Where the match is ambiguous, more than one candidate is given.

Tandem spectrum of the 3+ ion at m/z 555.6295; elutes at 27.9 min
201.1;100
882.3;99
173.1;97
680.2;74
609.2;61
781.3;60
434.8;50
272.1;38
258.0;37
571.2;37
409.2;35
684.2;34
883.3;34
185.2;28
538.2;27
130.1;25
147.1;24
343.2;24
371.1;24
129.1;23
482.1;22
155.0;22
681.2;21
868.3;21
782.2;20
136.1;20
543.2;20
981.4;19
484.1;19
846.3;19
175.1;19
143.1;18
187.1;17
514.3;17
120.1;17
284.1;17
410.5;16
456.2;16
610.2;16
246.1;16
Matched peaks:
  147.1 y1
  246.1 y2
  409.2 y3
  538.2 y4
  609.2 y5
  680.2 y6
  781.3 y7
  882.3 y8
  981.4 y9
  272.1 b3
  571.2 b6
  684.2 b7
  129.1 y1-H2O
  130.1 y1-NH3
  173.1 a2
  543.2 a6
  201.1 b2 or b4++
  136.1 Y immonium
  610.2 y5 isotope
  681.2 y6 isotope
  782.2 y7 isotope
  883.3 y8 isotope
Putative peptide: AEAEGILVTTAAEYVK
Estimated confidence: 0.99
Close rivals: none in contention
PTMs: none | Formula: C74H121N17O26 | Monoisotopic mass: 1663.8669 Da | Backbone bonds with an ion: 11 of 15 | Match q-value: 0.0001 | Order not fixed by the main ion series: A1-A3, E4-I6

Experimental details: The study's record names Drosophila melanogaster and Homo sapiens. Conditions of this sample: strain: S2. Peptides were produced with trypsin as the protease. MS used: Orbitrap Fusion. Fragment tolerance: 0.5 m/z.